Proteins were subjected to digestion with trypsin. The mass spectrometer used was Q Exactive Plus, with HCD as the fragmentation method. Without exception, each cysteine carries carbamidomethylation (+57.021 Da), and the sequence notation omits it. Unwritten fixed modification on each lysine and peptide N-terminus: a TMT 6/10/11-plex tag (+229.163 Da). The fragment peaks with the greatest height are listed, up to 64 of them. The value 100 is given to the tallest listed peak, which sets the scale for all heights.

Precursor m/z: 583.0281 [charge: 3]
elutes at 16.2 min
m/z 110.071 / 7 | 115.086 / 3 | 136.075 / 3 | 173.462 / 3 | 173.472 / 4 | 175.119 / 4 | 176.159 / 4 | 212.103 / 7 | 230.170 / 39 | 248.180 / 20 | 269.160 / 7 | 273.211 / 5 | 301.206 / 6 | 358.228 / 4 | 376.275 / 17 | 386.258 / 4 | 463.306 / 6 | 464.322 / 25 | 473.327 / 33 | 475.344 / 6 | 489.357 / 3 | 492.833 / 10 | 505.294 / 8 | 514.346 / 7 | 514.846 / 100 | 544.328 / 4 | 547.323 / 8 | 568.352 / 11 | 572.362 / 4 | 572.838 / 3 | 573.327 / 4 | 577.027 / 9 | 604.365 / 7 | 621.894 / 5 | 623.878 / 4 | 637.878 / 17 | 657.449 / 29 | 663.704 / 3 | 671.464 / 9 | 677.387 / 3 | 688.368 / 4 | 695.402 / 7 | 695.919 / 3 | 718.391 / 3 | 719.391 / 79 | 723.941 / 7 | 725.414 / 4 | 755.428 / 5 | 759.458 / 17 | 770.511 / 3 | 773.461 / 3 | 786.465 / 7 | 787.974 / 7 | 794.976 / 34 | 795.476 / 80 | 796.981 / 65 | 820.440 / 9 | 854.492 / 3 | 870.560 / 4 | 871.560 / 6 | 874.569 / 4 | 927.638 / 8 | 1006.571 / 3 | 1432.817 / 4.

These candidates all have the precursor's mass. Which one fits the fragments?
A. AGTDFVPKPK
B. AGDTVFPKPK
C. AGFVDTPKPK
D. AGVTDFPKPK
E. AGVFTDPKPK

C

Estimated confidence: near certain
Interpreted peaks:
ion	m/z
intact tag	230.170
a(1)	273.211
b(1)	301.206
b(2)	358.228
y(1)	376.275
y(4)++	464.322
y(2)	473.327
b(3)	505.294
y(5)++	514.846
y(6)++	572.362
prec-H2O+++	577.027
b(4)	604.365
y(7)++	621.894
b(8)++	637.878
b(5)	719.391
y(9)++	723.941
b(6)	820.440
y(4)	927.638